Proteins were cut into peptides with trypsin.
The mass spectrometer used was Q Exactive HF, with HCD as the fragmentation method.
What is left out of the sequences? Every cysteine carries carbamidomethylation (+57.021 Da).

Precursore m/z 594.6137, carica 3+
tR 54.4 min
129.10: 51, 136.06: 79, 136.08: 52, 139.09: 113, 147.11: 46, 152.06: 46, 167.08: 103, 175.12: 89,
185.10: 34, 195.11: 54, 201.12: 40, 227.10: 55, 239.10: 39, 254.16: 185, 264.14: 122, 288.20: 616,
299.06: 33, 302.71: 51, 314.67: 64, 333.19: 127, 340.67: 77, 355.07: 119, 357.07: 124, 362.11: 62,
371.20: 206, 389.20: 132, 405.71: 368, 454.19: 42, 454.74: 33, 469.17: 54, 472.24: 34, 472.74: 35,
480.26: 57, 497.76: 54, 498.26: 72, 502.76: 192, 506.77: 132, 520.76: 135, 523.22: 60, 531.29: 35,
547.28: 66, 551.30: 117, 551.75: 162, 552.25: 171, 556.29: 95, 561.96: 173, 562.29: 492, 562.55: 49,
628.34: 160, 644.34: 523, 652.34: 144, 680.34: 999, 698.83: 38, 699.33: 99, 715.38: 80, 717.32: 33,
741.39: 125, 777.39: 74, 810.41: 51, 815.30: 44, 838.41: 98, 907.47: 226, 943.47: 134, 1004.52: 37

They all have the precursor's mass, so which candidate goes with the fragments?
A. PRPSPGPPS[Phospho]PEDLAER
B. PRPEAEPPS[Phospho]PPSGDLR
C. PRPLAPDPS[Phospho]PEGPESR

B (PRPEAEPPS[Phospho]PPSGDLR). Count the b and y ions that match: 2 for A, 14 for B and 2 for C.

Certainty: 99%
Annotated peaks: 175.12 = y1; 195.11 = int PP; 227.10 = int PE; 254.16 = b2; 288.20 = y2; 340.67 = b6++; 362.11 = int PPS[Phospho]; 371.20 = y7++; 389.20 = b7++; 405.71 = y8-H3PO4++; 454.19 = int PPSGD; 472.24 = b9-H3PO4++; 472.74 = b9-H3PO4++ 13C; 480.26 = b4; 502.76 = y10-H3PO4++; 520.76 = b10-H3PO4++; 547.28 = y5; 551.30 = b5; 551.75 = y10++; 552.25 = y10++ 13C; 561.96 = precursor-H3PO4+++; 644.34 = y6; 652.34 = a6; 680.34 = b6; 698.83 = b14-H3PO4++; 741.39 = y7; 777.39 = b7; 810.41 = y8-H3PO4; 907.47 = y9-H3PO4; 943.47 = b9-H3PO4; 1004.52 = y10-H3PO4